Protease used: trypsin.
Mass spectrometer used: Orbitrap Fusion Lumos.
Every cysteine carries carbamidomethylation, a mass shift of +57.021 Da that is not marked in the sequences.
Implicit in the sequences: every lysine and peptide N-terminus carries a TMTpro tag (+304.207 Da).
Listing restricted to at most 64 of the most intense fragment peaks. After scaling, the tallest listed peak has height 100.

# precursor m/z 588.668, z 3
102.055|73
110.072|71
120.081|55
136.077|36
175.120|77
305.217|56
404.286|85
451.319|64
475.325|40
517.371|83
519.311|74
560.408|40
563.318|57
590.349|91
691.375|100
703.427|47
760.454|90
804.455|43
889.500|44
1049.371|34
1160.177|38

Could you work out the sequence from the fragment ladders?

The precursor ion (m/z 588.668, charge 3+) has a neutral mass of 1762.982 Da.

Stepping through the y ions from the C-terminus, beginning from water plus a proton (19.018):
y1 175.120: +156.102 = R
y(n) 563.318: +388.198 = a stretch of undetermined residues
y(n) 691.375: +128.057 = Q
y(n) 804.455: +113.080 = L/I
From the final y ion to the whole peptide (MH+): 959.53 = a stretch of undetermined residues

b series, read from the N-terminus, beginning at a proton (1.007):
b1 404.286: +403.279 = V with the terminal +304.21
b2 519.311: +115.025 = D
b3 590.349: +71.038 = A
b4 703.427: +113.078 = L/I
b5 760.454: +57.027 = G
b6 889.500: +129.046 = E

The complement of y 804.455 lies 71.04 from b 889.500: A

These singly charged ions give only part of the sequence: VDALGEALQ<388.198>R. Mass does not tell L from I, so L stands for either.

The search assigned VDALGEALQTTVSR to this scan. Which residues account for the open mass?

388.198 Da is TTVS, whose residues add up to 388.196.
Total: 1762.975 Da calculated, 1762.982 Da from the precursor.

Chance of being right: 99%
Assignments: {"691.375": "y6", "590.349": "b3", "760.454": "b5", "404.286": "b1", "175.120": "y1", "519.311": "b2", "102.055": "imm(E)", "563.318": "y5", "305.217": "whole tag", "703.427": "b4", "889.500": "b6", "804.455": "y7"}